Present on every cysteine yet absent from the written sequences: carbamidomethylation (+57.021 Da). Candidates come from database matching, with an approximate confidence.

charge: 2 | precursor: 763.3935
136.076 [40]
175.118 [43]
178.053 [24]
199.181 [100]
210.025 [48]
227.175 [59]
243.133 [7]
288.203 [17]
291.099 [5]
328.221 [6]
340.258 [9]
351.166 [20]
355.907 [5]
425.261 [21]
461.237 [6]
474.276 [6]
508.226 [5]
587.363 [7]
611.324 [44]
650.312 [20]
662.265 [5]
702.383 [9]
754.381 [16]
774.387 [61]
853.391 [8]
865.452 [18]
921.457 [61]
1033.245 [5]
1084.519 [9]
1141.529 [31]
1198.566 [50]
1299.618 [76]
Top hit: LLTGGYFYGEHLR
P(correct): 99%
PTMs: none
Chemical formula: C72H104N18O19
Protein: Probable 4-aminobutyrate aminotransferase, mitochondrial (gta-1, Q21217)
Species: Caenorhabditis elegans
Precursor neutral mass: 1524.772 Da
Peak assignments:
175.118: y_1
288.203: y_2
425.261: y_3
611.324: y_5
774.387: y_6
921.457: y_7
461.237: y_7 2+
1084.519: y_8
1141.529: y_9
1198.566: y_10
1299.618: y_11
650.312: y_11 2+
227.175: b_2
328.221: b_3
199.181: a_2
754.381: prec-H2O 2+
136.076: imm. Y

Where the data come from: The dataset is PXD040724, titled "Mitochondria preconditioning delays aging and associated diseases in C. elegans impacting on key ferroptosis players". organism=Caenorhabditis elegans. Experimental condition: material: whole worms; extract: tryptic digest of worm lysate. Digested with trypsin. Source instrument: Q Exactive.